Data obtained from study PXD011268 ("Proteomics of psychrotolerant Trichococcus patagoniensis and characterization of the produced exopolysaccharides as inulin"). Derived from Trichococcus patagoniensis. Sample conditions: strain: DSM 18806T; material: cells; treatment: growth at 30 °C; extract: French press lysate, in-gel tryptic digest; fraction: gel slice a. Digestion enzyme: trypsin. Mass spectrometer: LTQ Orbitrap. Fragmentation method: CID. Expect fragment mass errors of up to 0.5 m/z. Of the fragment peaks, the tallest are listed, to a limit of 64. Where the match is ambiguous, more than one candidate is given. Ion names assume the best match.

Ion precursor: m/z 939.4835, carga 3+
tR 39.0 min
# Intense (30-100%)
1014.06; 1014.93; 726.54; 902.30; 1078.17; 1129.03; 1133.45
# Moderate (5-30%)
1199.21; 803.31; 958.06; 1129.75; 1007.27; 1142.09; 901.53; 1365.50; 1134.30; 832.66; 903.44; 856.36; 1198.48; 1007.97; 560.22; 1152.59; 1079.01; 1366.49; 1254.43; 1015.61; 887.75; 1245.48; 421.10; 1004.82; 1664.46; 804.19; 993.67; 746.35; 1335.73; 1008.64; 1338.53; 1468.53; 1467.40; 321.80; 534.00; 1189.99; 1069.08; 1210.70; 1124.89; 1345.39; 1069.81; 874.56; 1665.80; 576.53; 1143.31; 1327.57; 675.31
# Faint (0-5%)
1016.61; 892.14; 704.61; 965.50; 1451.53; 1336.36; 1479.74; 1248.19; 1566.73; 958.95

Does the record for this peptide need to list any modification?
No modification to report.

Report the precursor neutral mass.
M = (m/z − 1.00728) × 3 = 2815.429 Da.

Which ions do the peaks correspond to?
560.22 → y4
675.31 → y5
746.35 → y6
803.31 → y7
902.30 → y8
1015.61 → y9
1152.59 → y10
1338.53 → y12
1451.53 → y13
726.54 → y13²⁺
1566.73 → y14
965.50 → y17²⁺
1014.06 → y18²⁺
1078.17 → y19²⁺
1142.09 → y20²⁺
1198.48 → y21²⁺
1248.19 → y22²⁺
856.36 → y23³⁺
421.10 → b4
901.53 → b16²⁺
958.06 → b17²⁺
1007.27 → b18²⁺
1129.03 → b21²⁺
1210.70 → b22²⁺
1254.43 → b23²⁺
1335.73 → b24²⁺
1069.08 → y19-H2O²⁺
832.66 → y22³⁺ or b15²⁺
1245.48 → b23-H2O²⁺ or b23-NH3²⁺
1365.50 → y24²⁺ or b12
804.19 → y7 M+1
903.44 → y8 M+1
1016.61 → y9 M+1

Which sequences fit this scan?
{"SYAVLQKPYVTDLGEHLVGADYSYK": "high, 99%"}

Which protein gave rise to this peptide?
Oligopeptide transport system substrate-binding protein (C8U37_10833, A0A2T5IKW5), residues 523 to 547.

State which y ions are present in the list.
y4, y5, y6, y7, y8, y9, y10, y12, y13, y14, y17, y18, y19, y20, y21, y22 and y23.